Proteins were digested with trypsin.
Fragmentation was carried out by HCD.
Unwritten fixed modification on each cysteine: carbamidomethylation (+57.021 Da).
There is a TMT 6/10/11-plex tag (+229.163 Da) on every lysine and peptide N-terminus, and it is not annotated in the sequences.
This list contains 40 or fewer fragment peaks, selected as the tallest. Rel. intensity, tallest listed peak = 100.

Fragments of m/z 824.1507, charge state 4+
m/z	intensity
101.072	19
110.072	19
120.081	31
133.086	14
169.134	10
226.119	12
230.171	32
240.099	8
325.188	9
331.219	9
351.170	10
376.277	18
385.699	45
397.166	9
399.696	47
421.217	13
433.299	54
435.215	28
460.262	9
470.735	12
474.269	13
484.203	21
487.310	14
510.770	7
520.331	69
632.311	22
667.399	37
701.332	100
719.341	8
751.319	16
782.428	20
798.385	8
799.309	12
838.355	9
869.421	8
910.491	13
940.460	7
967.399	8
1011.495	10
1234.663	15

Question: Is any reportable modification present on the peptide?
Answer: Yes. Present: phosphorylation on S5.

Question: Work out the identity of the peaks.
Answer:
  376.277 y1
  433.299 y2
  520.331 y3
  667.399 y4
  782.428 y5
  910.491 y6
  1234.663 y9
  331.219 b1
  460.262 b2
  632.311 b4
  799.309 b5
  967.399 b7
  510.770 y7-H2O^2+
  701.332 b5-H3PO4
  798.385 b6-H3PO4
  869.421 b7-H3PO4
  940.460 b8-H3PO4
  1011.495 b9-H3PO4
  226.119 int. PQ
  325.188 int. PVQ
  397.166 int. QMH
  751.319 int. PQMHQE
  101.072 imm(Q)
  110.072 imm(H)
  120.081 imm(F)
  230.171 tag ion

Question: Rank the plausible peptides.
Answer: TEGDS(ph)PAAALSPQMHQEPVQQDFSGK
Match confidence: 0.99

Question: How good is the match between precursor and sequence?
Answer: The calculated value is m/z 824.1442, and the resulting error is +7.9 ppm.

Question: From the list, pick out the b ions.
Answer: b1, b2, b4, b5 and b7.

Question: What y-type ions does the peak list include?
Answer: y1, y2, y3, y4, y5, y6 and y9.